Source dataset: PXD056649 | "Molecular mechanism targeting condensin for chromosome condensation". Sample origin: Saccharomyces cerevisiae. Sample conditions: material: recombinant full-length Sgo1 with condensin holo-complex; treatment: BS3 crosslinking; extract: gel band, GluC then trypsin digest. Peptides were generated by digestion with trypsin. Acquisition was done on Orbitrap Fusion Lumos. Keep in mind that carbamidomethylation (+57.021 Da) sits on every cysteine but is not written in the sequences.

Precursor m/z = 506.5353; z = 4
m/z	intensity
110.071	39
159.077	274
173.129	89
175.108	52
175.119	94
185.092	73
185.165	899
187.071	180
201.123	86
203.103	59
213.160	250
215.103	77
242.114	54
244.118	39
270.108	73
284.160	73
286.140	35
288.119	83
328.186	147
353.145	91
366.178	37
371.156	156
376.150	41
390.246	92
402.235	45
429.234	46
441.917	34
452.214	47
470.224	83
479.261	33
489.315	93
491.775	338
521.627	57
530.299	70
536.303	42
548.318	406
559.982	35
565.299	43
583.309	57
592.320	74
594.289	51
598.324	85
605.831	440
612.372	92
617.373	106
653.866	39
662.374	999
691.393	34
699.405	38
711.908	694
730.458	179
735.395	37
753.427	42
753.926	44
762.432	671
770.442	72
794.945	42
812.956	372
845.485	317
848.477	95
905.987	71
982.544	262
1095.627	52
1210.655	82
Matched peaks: 175.119 -> y(1); 390.246 -> y(3); 489.315 -> y(4); 617.373 -> y(5); 730.458 -> y(6); 845.485 -> y(7); 982.544 -> y(8); 491.775 -> y(8)^2; 1095.627 -> y(9); 548.318 -> y(9)^2; 1210.655 -> y(10); 605.831 -> y(10)^2; 662.374 -> y(11)^2; 441.917 -> y(11)^3; 711.908 -> y(12)^2; 762.432 -> y(13)^2; 812.956 -> y(14)^2; 848.477 -> y(15)^2; 905.987 -> y(16)^2; 213.160 -> b(2); 328.186 -> b(3); 653.866 -> y(11)-17^2; 753.427 -> y(13)-18^2; 583.309 -> b(6)-18; 185.165 -> a(2); 159.077 -> DA-28 internal; 173.129 -> TV-28 internal; 175.108 -> TT-28 internal; 185.092 -> TT-18 internal; 187.071 -> DA internal; 201.123 -> TV internal; 203.103 -> TT internal; 215.103 -> VD internal; 270.108 -> DAT-18 internal; 286.140 -> VDA internal; 288.119 -> DAT internal; 366.178 -> DIH internal; 429.234 -> TVID internal; 479.261 -> IDIH internal; 110.071 -> H immonium; 753.926 -> y(13)-18^2+i
ID: LVDATTVIDIHDLQVSKR, 99%
Modified residues: none; Monoisotopic mass: 2022.1110 Da; Backbone bonds with an ion: 15 of 17; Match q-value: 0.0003; Precursor neutral mass: 2022.112 Da